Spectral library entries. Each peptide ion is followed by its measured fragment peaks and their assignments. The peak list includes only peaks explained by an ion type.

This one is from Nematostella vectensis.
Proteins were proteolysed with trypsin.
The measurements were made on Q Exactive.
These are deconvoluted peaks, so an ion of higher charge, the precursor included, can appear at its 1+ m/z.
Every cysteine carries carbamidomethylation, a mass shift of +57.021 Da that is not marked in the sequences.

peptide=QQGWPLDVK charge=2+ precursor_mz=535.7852
	84.045 = 26% [imm Q-NH3]
	84.081 = 37% [imm K-NH3]
	86.097 = 46% [imm L/I]
	101.071 = 19% [a1+]
	129.102 = 100% [y1-H2O+]
	130.087 = 10% [y1-NH3+]
	147.113 = 35% [y1+]
	159.092 = 50% [imm W]
	239.113 = 13% [b2-H2O+]
	240.098 = 14% [b2-NH3+]
	246.181 = 57% [y2+]
	257.124 = 6% [b2+]
	326.171 = 30% [internal-PLD]
	361.208 = 9% [y3+]
	425.239 = 15% [internal-PLDV]
	482.215 = 5% [b4-H2O+]
	571.345 = 83% [y5+]
	807.371 = 24% [b7-H2O+]
	814.442 = 15% [y7+]
Confidence in the match: 99%

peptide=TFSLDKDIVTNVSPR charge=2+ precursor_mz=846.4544
	120.081 = 15% [imm F]
	175.119 = 23% [y1+]
	201.123 = 13% [internal-SL]
	221.128 = 53% [a2+]
	244.128 = 11% [internal-DK]
	249.123 = 50% [b2+]
	255.145 = 5% [y2-NH3+]
	272.171 = 15% [y2+]
	318.143 = 25% [b3-H2O+]
	336.157 = 27% [b3+]
	359.204 = 30% [y3+]
	431.228 = 14% [b4-H2O+]
	564.267 = 14% [b5+]
	572.311 = 14% [y5+]
	622.336 = 12% [y11++]
	673.361 = 40% [y6+]
	772.430 = 69% [y7+]
	807.385 = 15% [b7+]
	837.449 = 22% [parent-H2O++]
	837.939 = 17% [parent-NH3++]
	885.517 = 50% [y8+]
	920.470 = 13% [b8+]
	1000.542 = 90% [y9+]
	1019.536 = 5% [b9+]
	1128.636 = 64% [y10+]
	1243.661 = 54% [y11+]
	1356.743 = 15% [y12+]
	1425.761 = 10% [y13-H2O+]
	1443.777 = 100% [y13+]
	1590.839 = 20% [y14+]
Confidence in the match: 99%

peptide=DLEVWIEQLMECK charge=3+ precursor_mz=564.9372
	129.102 = 9% [y1-H2O+]
	133.042 = 3% [imm C(cam)]
	147.113 = 9% [y1+]
	159.092 = 29% [imm W]
	201.123 = 100% [a2+]
	211.108 = 2% [b2-H2O+]
	229.118 = 45% [b2+]
	242.151 = 2% [internal-QL]
	243.134 = 6% [internal-LE]
	245.132 = 2% [internal-LM]
	258.161 = 4% [internal-VW-CO]
	261.090 = 4% [internal-ME]
	272.176 = 19% [internal-WI-CO]
	286.154 = 10% [internal-VW]
	289.132 = 4% [y2-H2O+]
	290.116 = 2% [y2-NH3+]
	300.168 = 6% [internal-WI]
	307.143 = 39% [y2+]
	342.203 = 2% [internal-LEV]
	353.181 = 4% [internal-IEQ-H2O]
	358.160 = 45% [b3+]
	371.192 = 7% [internal-IEQ]
	397.189 = 2% [internal-EVW-H2O]
	415.198 = 8% [internal-EVW]
	418.176 = 22% [y3-H2O+]
	421.120 = 4% [internal-MEC]
	436.186 = 21% [y3+]
	457.228 = 28% [b4+]
	502.232 = 2% [internal-EQLM]
	528.282 = 3% [internal-LEVW]
	557.268 = 2% [internal-WIEQ]
	567.225 = 49% [y4+]
	643.308 = 17% [b5+]
	680.308 = 40% [y5+]
	756.384 = 3% [b6+]
	790.357 = 9% [y6-H2O+]
	791.338 = 16% [y6-NH3+]
	808.367 = 11% [y6+]
	919.403 = 7% [y7-H2O+]
	937.407 = 24% [y7+]
	1050.491 = 8% [y8+]
	1236.582 = 2% [y9+]
Confidence in the match: 99%

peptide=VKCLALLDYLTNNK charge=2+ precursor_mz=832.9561
	129.102 = 100% [y1-H2O+]
	133.043 = 3% [imm C(cam)]
	136.076 = 2% [imm Y]
	147.113 = 5% [y1+]
	211.144 = 3% [b2-NH3+]
	228.171 = 22% [b2+]
	244.129 = 3% [y2-NH3+]
	246.127 = 10% [internal-CL-CO]
	261.155 = 11% [y2+]
	274.122 = 12% [internal-CL]
	345.159 = 23% [internal-CLA]
	358.172 = 3% [y3-NH3+]
	375.199 = 11% [y3+]
	388.201 = 27% [b3+]
	402.217 = 3% [internal-KCL]
	458.243 = 9% [internal-CLAL]
	476.247 = 22% [y4+]
	501.281 = 4% [b4+]
	571.325 = 3% [y5-H2O+]
	572.322 = 11% [b5+]
	586.335 = 4% [b10-H2O++]
	589.333 = 12% [y5+]
	685.407 = 13% [b6+]
	719.374 = 3% [y12++]
	752.393 = 21% [y6+]
	798.494 = 10% [b7+]
	849.412 = 5% [y7-H2O+]
	850.400 = 3% [y7-NH3+]
	867.419 = 29% [y7+]
	913.517 = 6% [b8+]
	980.503 = 38% [y8+]
	1076.573 = 8% [b9+]
	1093.589 = 40% [y9+]
	1164.626 = 46% [y10+]
	1189.666 = 5% [b10+]
	1277.712 = 25% [y11+]
	1420.721 = 6% [y12-NH3+]
	1437.739 = 52% [y12+]
	1565.830 = 21% [y13+]
	1664.903 = 62% [parent+]
Confidence in the match: 99%